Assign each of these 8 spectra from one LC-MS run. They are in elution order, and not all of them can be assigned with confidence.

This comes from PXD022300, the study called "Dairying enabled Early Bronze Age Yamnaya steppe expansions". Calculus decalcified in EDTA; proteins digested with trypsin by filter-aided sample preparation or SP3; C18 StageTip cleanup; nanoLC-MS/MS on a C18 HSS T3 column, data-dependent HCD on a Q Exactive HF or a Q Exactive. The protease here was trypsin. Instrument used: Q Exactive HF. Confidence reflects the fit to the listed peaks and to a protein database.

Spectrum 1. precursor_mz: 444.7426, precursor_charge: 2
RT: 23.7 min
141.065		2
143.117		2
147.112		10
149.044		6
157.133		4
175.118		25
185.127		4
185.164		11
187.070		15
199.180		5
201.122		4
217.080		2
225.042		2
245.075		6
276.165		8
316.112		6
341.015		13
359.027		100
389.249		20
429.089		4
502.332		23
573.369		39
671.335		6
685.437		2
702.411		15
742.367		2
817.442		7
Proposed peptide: AN[+0.9840]EALLTR
Chance of being right: 0.99
Calculated monoisotopic mass: 887.4712 Da; Error: -0.7 ppm; Residues the ladder does not order: none
Explained peaks: 573.369: y5 | 175.118: y1 | 502.332: y4 | 389.249: y3 | 702.411: y6 | 187.070: b2 | 276.165: y2 | 817.442: y7 | 316.112: b3 | 245.075: N[+0.9840]E internal | 157.133: AL-CO internal | 185.127: AL internal | 217.080: N[+0.9840]E-CO internal

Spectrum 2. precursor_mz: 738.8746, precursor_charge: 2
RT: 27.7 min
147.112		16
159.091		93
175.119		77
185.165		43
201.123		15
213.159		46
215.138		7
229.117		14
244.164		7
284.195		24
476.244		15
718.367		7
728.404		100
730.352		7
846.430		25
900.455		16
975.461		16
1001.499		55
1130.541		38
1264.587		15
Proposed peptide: VLAAM[+15.9949]EQQ[+0.9840]ITAER
Chance of being right: 0.90
Other contenders: VLAAM[+15.9949]EQ[+0.9840]QITAER (0.05)
These differ only in where the modification sits.
Calculated monoisotopic mass: 1475.7290 Da; Error: +3.8 ppm; Residues the ladder does not order: V1-L2, A4-M5, Q8-I9, T10-E12
Explained peaks under the best match: 175.119: y1 | 1001.499: b9 | 213.159: b2 | 185.165: a2 | 846.430: y7 | 284.195: b3 | 975.461: y8 | 1264.587: y11 | 476.244: y4 | 718.367: y6 | 730.352: p-NH3++ | 215.138: IT internal

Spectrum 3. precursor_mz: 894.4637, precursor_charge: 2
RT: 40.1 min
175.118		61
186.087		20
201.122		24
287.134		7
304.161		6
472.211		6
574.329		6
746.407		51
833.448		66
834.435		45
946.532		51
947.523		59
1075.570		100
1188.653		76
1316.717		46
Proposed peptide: GQTGQQLQ[+0.9840]LSTASALQR
Chance of being right: 0.95
Calculated monoisotopic mass: 1786.9173 Da; Error: -2.5 ppm; Residues the ladder does not order: G1-Q2, G4-Q5, T11-A12, S13-Q16
Explained peaks: 1075.570: y10 | 1188.653: y11 | 833.448: y8 | 175.118: y1 | 746.407: y7 | 946.532: y9 | 1316.717: y12 | 201.122: LS internal | 186.087: b2 | 287.134: b3 | 574.329: y5 | 472.211: b5

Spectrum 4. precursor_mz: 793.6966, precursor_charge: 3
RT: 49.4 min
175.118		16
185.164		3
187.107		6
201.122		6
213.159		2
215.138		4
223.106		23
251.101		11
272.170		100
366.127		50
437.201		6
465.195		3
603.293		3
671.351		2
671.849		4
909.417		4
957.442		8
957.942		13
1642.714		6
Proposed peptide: SYDVPPPAIEAGSEFSQDTDPR with an M+1 precursor
Chance of being right: 0.50
Other contenders: SYDVPPPAIEAGSEFSQ[+0.9840]DTDPR (0.10)
The extra dalton could be deamidation or an isotope peak.
Explained peaks under the best match: 272.170: y2 | 366.127: b3 | 223.106: a2 | 175.118: y1 | 957.942: y18++ isotope | 251.101: b2 | 957.442: y18++ | 437.201: a4 | 465.195: b4

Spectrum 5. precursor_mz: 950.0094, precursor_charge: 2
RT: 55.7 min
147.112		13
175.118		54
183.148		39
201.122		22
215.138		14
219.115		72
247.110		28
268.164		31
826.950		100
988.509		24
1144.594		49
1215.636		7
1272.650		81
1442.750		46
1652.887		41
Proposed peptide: M[+15.9949]VPIGLGAGVQTAGVEIN[+0.9840]R
Chance of being right: 0.80
Other contenders: M[+15.9949]VPIGLGAGVQ[+0.9840]TAGVEINR (0.10)
These differ only in where the modification sits.
Explained peaks under the best match: 826.950: y17++ | 1272.650: y13 | 219.115: a2 | 175.118: y1 | 1144.594: y11 | 1442.750: y15 | 1652.887: y17 | 268.164: PIG internal | 247.110: b2 | 988.509: y9 | 1215.636: y12

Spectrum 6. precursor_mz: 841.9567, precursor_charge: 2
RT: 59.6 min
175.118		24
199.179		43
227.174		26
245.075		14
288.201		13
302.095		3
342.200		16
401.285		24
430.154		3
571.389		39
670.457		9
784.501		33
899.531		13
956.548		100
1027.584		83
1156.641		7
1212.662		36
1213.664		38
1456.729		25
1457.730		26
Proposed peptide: LLDQGQ[+0.9840]AGDNIGVLLR
Chance of being right: 0.60
Other contenders: LLDQ[+0.9840]GQAGDNIGVLLR (0.35)
These differ only in where the modification sits.
Explained peaks under the best match: 956.548: y9 | 1027.584: y10 | 199.179: a2 | 784.501: y7 | 1457.730: y14 isotope | 227.174: b2 | 1456.729: y14 | 401.285: y3 | 175.118: y1 | 342.200: b3 | 899.531: y8 | 288.201: y2 | 670.457: y6 | 430.154: DQGQ[+0.9840] internal

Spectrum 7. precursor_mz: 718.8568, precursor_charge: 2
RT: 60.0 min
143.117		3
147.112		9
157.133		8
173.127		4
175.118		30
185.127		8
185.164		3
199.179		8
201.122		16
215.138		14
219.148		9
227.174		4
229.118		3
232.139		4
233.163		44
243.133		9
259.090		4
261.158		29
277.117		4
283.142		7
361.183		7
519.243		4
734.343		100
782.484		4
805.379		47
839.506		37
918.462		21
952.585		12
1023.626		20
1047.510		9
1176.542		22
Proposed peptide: LFEELAPQ[+0.9840]FEGR
Chance of being right: 0.95
Calculated monoisotopic mass: 1435.6983 Da; Error: +0.5 ppm; Residues the ladder does not order: L1-F2, P7-F9
Explained peaks: 734.343: y6 | 805.379: y7 | 233.163: a2 | 175.118: y1 | 261.158: b2 | 1176.542: y10 | 918.462: y8 | 215.138: EL-CO internal | 243.133: EL internal | 1047.510: y9 | 157.133: LA-CO internal | 185.127: LA internal | 361.183: y3 | 277.117: FE internal | 519.243: b4 | 232.139: y2 | 259.090: EE internal

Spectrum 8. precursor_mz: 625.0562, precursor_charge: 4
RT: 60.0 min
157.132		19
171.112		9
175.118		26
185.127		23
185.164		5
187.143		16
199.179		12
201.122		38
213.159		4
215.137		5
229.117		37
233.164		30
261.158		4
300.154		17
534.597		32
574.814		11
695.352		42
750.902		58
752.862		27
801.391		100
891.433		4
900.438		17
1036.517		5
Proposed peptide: IFGTDYPTPDGTC[+57.0215]IRDYIHVR with an M+1 precursor
Chance of being right: 0.90
Calculated monoisotopic mass: 2495.1903 Da; Residues the ladder does not order: I1-F2, G3-Y6, P7-T8, G11-V20
Explained peaks: 801.391: y13++ | 695.352: y11++ | 534.597: y13+++ | 233.164: a2 | 752.862: y12++ | 175.118: y1 | 900.438: y15++ | 261.158: b2 | 891.433: y15-H2O++